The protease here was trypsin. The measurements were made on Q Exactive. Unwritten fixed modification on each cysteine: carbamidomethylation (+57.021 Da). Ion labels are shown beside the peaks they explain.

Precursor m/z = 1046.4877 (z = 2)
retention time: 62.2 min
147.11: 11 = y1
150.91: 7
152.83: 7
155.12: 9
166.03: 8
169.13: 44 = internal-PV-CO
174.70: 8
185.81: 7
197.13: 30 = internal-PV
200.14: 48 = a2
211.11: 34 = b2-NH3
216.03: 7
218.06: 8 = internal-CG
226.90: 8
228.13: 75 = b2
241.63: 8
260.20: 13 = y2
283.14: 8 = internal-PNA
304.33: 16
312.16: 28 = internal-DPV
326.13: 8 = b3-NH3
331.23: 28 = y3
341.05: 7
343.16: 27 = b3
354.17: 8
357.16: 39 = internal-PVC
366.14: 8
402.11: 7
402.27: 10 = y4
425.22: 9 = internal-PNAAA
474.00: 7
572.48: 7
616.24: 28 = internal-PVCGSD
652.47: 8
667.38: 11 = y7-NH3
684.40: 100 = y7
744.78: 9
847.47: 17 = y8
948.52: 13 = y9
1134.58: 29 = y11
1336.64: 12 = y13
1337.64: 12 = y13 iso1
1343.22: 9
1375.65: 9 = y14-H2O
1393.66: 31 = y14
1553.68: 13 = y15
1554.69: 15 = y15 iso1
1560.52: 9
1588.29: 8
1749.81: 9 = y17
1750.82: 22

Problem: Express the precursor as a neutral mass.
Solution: 2090.961 Da, from (m/z − 1.00728) × 2.

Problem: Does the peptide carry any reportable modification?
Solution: None to report.

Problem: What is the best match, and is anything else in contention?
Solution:
* NLDPVCGSDGETYPNAAALK (high)